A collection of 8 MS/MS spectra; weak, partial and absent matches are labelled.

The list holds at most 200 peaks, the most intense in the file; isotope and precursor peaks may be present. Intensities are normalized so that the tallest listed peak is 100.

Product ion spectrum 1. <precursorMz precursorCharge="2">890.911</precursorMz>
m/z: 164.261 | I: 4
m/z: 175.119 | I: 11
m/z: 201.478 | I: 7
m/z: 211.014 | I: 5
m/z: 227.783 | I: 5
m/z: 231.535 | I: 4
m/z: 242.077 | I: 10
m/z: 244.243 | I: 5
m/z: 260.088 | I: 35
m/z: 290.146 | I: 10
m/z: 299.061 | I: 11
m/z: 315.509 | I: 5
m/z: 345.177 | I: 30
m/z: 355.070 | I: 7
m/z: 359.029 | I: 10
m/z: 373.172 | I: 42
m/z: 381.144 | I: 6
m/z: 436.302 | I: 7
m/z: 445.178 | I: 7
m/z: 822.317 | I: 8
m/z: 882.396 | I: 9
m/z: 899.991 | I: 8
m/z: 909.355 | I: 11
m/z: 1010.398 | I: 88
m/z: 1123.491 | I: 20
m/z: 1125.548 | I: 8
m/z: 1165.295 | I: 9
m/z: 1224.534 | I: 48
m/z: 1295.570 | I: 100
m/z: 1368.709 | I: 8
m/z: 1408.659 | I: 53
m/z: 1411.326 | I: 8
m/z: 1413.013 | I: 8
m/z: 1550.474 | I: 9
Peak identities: 175.119: y(1) +R | 290.146: y(2) +D | 822.317: y(7) | 909.355: y(8) +S | 1010.398: y(9) +T | 1123.491: y(10) +I | 1224.534: y(11) +T | 1295.570: y(12) +A | 1408.659: y(13) +I | 260.088: b(3) +DSG | 373.172: b(4) +I | 242.077: b(3)-H2O | 345.177: a(4) | 882.396: precursor-NH3^2
Proposed peptide: DSGIIATITSSSENDDR
Posterior probability: 99%
Mods: none; Cleavages seen: 10 of 16

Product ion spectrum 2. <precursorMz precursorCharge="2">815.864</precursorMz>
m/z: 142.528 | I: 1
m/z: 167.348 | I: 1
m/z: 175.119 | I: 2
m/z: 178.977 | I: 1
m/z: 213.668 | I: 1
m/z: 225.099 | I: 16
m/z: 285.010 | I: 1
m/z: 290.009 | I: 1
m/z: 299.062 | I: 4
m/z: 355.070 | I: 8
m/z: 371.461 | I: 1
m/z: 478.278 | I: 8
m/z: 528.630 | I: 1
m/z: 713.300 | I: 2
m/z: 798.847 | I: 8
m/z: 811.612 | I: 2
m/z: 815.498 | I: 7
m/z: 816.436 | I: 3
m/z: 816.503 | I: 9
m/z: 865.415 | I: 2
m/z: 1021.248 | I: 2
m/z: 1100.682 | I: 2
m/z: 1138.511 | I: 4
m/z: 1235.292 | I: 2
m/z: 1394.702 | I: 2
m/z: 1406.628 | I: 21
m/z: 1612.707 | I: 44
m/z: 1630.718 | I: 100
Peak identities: 175.119: y(1) +R | 478.278: y(4) +GFV | 865.415: y(8) | 1138.511: y(11) +SAD | 1406.628: y(14) +GPN | 225.099: b(2) +HS | 1630.718: precursor
Proposed peptide: HSGPNSADSANDGFVR
Posterior probability: 90%
Mods: none; Cleavages seen: 5 of 15

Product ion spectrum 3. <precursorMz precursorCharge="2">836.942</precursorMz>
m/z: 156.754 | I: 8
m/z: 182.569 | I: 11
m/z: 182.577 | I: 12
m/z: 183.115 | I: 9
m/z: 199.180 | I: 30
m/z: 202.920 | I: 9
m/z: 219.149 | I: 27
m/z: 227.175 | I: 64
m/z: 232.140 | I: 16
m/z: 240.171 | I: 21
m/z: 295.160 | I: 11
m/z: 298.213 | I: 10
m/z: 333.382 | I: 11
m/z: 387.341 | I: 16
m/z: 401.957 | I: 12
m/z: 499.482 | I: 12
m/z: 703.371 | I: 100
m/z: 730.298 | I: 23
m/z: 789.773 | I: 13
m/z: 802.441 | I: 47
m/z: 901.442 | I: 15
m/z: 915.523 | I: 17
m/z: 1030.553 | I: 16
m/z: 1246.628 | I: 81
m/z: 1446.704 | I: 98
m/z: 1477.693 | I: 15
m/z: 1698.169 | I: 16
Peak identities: 232.140: y(2) +GR | 703.371: y(6) | 802.441: y(7) +V | 915.523: y(8) +L | 1030.553: y(9) +D | 1246.628: y(11) +SE | 1446.704: y(13) +AE | 227.175: b(2) +LL | 298.213: b(3) +A | 199.180: a(2)
Proposed peptide: LLAESEDLVTELQGR
Posterior probability: 99%
Mods: none; Cleavages seen: 8 of 14

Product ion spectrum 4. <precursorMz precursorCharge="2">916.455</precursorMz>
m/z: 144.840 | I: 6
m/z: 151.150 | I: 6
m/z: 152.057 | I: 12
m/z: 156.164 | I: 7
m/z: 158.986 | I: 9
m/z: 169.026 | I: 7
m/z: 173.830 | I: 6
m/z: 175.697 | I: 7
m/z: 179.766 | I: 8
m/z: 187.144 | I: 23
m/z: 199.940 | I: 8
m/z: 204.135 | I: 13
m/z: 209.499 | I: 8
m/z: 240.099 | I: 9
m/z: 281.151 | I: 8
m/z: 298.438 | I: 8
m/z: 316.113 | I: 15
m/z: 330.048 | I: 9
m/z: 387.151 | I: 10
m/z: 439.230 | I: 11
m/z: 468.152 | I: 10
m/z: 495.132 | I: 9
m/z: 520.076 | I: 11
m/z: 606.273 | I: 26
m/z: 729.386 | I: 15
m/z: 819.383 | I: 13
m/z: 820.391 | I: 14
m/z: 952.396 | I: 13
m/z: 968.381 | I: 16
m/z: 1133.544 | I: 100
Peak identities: 204.135: y(2) +GK | 606.273: y(6) | 819.383: y(8) +NV | 1133.544: y(11) +SNI | 187.144: a(2) | 316.113: internal EAD
Proposed peptide: TIEQNLSNINVSEADGK
Posterior probability: 90%
Mods: none; Cleavages seen: 4 of 16

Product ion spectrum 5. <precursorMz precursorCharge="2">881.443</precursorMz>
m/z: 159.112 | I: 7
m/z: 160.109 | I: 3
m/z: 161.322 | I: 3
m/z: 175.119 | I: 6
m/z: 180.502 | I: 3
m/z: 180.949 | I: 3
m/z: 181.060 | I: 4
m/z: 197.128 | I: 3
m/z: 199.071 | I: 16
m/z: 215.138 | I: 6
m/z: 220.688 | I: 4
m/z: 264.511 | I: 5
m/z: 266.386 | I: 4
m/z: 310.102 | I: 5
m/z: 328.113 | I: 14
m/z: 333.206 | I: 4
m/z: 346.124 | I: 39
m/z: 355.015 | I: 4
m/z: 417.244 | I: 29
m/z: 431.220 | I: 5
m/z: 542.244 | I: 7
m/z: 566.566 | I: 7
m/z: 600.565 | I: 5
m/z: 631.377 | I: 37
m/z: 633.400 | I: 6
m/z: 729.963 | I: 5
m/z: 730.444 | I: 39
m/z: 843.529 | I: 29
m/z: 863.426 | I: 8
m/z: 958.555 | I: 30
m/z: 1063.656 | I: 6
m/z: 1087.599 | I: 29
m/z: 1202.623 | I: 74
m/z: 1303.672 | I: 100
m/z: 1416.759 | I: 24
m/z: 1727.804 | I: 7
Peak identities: 175.119: y(1) +R | 417.244: y(3) +LE | 631.377: y(5) +TI | 730.444: y(6) +V | 843.529: y(7) +I | 958.555: y(8) +D | 1087.599: y(9) +E | 1202.623: y(10) +D | 1303.672: y(11) +T | 1416.759: y(12) +L | 346.124: b(3) +ESE | 199.071: b(2)-H2O | 328.113: b(3)-H2O | 542.244: b(5)-H2O | 197.128: internal LT-H2O | 215.138: internal LT
Proposed peptide: ESELTDEDIVTILER
Posterior probability: 99%
Mods: none; Cleavages seen: 10 of 14

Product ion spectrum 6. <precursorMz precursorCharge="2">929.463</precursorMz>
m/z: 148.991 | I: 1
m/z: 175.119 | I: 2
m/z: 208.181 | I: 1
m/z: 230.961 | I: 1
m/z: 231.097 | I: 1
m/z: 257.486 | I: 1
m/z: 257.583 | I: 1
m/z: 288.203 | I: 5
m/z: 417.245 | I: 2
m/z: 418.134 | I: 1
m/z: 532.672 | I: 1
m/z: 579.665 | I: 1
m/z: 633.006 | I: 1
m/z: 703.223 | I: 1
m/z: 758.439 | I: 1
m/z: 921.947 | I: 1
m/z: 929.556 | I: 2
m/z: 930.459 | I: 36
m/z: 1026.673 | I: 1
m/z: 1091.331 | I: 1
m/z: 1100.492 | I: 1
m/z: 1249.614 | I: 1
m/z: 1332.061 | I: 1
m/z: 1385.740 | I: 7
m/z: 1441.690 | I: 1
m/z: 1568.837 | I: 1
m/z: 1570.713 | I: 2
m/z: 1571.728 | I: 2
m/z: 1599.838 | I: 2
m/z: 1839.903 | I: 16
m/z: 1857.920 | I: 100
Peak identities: 175.119: y(1) +R | 288.203: y(2) +I | 417.245: y(3) +E | 758.439: y(6) +LVE | 1385.740: y(11) | 1599.838: y(13) +VD | 1100.492: b(9) | 1441.690: b(12) +LVE | 1570.713: b(13) +E | 231.097: a(2) | 1857.920: precursor | 1571.728: b(13) iso1
Proposed peptide: EEVDVQREDLVEEIR
Posterior probability: 90%
Mods: none; Cleavages seen: 6 of 14

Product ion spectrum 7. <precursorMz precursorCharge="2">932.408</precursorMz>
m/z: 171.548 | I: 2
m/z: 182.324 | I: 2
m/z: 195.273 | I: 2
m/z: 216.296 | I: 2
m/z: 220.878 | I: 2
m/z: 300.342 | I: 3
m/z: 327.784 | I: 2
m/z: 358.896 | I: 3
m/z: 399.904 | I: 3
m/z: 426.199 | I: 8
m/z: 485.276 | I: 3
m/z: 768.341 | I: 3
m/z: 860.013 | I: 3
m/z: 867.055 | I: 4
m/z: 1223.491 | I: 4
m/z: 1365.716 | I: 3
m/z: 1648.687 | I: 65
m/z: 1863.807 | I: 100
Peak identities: 1223.491: y(11) | 1648.687: y(16) | 1863.807: precursor | 426.199: internal PAAAD
Proposed peptide: SKPAAADSEGEEEEDTAK
Posterior probability: 60%
Also possible: something unlisted (40%)

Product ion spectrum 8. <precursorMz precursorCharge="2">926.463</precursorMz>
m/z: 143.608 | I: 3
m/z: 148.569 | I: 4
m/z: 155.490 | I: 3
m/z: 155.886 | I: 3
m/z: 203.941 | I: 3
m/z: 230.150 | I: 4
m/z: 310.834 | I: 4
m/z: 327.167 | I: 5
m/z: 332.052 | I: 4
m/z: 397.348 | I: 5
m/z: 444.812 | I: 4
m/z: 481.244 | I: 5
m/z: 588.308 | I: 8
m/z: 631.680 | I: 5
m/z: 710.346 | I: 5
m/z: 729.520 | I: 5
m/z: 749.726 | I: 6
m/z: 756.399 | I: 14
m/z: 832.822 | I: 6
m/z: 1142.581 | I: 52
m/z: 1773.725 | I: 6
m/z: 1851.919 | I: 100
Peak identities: 588.308: y(6) | 756.399: y(8) +PA | 1142.581: y(12) | 327.167: b(4) | 481.244: b(6) +GP | 710.346: b(8) +QT | 1851.919: precursor
Proposed peptide: TPAGGPQTPTSTPAPGSATR
Posterior probability: 90%
Mods: none; Cleavages seen: 5 of 19

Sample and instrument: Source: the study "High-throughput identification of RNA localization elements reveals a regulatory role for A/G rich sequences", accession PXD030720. The origin of the sample is Mus musculus. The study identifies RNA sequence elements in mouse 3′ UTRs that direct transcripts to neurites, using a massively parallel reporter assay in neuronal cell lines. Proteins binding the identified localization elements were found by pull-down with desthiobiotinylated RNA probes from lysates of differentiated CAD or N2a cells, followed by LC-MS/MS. For digestion, trypsin was used. MS used: Q Exactive HF. Processing: isotope clusters collapsed and converted to charge 1; other peaks left as measured.